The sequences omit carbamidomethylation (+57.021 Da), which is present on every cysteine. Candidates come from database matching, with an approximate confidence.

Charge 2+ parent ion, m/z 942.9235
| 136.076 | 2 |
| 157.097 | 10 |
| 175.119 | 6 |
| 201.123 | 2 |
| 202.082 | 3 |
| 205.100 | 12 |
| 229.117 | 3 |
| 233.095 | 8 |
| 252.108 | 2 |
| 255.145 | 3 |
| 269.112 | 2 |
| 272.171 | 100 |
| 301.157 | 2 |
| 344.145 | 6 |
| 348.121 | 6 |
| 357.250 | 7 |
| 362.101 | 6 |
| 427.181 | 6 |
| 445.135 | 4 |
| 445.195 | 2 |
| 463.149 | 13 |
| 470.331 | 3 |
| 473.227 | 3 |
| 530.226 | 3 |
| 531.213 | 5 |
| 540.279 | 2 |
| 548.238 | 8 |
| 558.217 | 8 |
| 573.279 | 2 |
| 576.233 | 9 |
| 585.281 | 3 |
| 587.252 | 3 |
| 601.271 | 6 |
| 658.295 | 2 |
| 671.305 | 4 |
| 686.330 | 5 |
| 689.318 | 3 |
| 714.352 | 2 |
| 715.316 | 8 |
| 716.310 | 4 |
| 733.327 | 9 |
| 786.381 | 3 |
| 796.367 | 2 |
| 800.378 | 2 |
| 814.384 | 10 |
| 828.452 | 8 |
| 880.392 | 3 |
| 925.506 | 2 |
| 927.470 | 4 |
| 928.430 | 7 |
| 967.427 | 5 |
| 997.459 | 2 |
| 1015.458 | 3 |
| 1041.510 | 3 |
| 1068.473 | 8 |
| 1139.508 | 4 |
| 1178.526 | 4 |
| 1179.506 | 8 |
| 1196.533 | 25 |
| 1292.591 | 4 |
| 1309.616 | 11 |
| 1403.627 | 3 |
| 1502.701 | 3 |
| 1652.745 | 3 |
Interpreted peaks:
  269.112 y2 +SY
  733.327 y6
  880.392 y7 +F
  967.427 y8 +S
  1068.473 y9 +T
  1139.508 y10 +A
  1196.533 y11 +G
  1309.616 y12 +L
  1652.745 y15 +DDL
  233.095 b2 +TM
  348.121 b3 +D
  463.149 b4 +D
  576.233 b5 +L
  689.318 b6 +L
  1403.627 b13
  1502.701 b14 +V
  715.316 y6-18
  1178.526 y11-18
  1179.506 y11-17
  1292.591 y12-17
  445.135 b4-18
  558.217 b5-18
  671.305 b6-18
  205.100 a2
  548.238 a5
  201.123 int(DL-28)
  202.082 int(NS)
  229.117 int(DL)
  252.108 int(HN)
  344.145 int(DDL)
  362.101 int(MDD)
  136.076 Y immonium
What it could be:
#1 TMDDLLGATSFHNVNSY - near certain
Modified residues: none
Formula: C81H121N21O29S
Theoretical neutral mass: 1883.8360 Da
Precursor error: -1.9 ppm
Share of listed intensity explained: 47%
Bonds covered: 13 of 16
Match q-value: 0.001
Protein: Uncharacterized protein (PBR_1849, D8DUU6)
Location: 423-439
Species: Segatella baroniae
Measured neutral mass: 1883.832 Da
Stretches of unproven order: T1-M2, H12-N13, S16-Y17

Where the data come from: Biological source: Segatella baroniae B14. Experimental condition: strain: B14; material: cells; medium: M2-B. Cleavage enzyme: trypsin. Mass spectrometer Q Exactive HF, fragmentation HCD.